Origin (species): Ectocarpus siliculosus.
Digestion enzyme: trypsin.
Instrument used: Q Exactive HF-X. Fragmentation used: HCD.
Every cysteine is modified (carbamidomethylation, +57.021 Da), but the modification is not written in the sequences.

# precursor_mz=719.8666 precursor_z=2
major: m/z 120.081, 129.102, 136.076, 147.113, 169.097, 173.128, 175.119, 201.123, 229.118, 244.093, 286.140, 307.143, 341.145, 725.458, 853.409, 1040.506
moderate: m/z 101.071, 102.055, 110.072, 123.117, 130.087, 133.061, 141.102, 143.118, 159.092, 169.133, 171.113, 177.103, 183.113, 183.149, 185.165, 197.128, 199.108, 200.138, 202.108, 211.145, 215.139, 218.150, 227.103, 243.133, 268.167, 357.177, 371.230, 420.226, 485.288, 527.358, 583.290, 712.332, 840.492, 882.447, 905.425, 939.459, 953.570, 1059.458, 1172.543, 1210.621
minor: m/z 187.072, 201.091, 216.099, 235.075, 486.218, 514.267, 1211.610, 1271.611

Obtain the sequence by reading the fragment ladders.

For precursor m/z 719.8666 and charge 2+: neutral mass 1437.719 Da.

y ladder, starting at 19.018 for water plus a proton, read from the C-terminus:
y1 147.113: +128.095 = K
y2 307.143: +160.030 = C(+57.02)
y3 420.226: +113.083 = L/I
y4 583.290: +163.064 = Y
y5 712.332: +129.042 = E
y? 939.459: +227.127 = a gap consistent with A + R, or L/I + N, or Q + V
y? 1040.506: +101.047 = T
y? 1210.621: +170.115 = a gap consistent with A + V, or G + L/I
Interval from the last y ion to the full peptide (MH+): 228.10 = a gap consistent with D + L/I, or E + V, or M + P, or N + N

We read the b series from the N-terminus, starting from a proton (1.007):
b2 229.118: +228.111 = a gap consistent with D + L/I, or E + V, or M + P
b3 286.140: +57.022 = G

Across the two ladders, b 286.140 to the complement of y 1040.506: 113.09 = L/I

Combined: [228.111]GLT[227.127]EYLCK. These steps give only the mass of each gap. L = Leu or Ile.

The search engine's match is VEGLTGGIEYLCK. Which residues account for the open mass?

228.111 Da is VE, whose residues add up to 228.111.
227.127 Da is GGI, whose residues add up to 227.127.
The whole peptide comes to 1437.717 Da, against 1437.719 measured.

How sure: 0.99
What each peak is:
- 102.055: imm. E
- 129.102: y1-H2O
- 130.087: y1-NH3
- 136.076: imm. Y
- 147.113: y1
- 201.123: a2
- 216.099: int(TGG)
- 229.118: b2
- 286.140: b3
- 307.143: y2
- 357.177: int(GGIE)
- 420.226: y3
- 583.290: y4
- 712.332: y5
- 939.459: y8
- 1040.506: y9
- 1210.621: y11